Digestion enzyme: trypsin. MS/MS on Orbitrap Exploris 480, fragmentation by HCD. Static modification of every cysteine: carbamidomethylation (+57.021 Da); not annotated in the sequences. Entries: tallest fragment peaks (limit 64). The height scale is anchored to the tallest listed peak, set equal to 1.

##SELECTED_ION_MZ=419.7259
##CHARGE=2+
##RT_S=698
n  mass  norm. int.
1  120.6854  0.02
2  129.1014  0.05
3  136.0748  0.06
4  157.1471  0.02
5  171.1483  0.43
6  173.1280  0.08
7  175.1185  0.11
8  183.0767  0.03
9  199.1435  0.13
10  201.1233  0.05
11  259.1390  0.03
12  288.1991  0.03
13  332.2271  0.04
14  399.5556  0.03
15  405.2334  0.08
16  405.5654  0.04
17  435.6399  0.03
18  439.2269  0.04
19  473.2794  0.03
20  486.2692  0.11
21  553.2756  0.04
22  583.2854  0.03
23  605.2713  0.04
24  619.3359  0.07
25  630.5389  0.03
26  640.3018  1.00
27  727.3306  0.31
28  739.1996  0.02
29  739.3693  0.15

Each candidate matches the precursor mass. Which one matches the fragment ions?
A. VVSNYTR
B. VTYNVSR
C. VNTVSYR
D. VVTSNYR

Option A. Matched b and y ions: 6 for A, 3 for B, 2 for C and 4 for D.

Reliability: 0.99
Peaks accounted for: 136.0748: imm Y | 171.1483: a2+ | 175.1185: y1+ | 199.1435: b2+ | 259.1390: y2-NH3+ | 439.2269: y3+ | 553.2756: y4+ | 640.3018: y5+ | 739.3693: y6+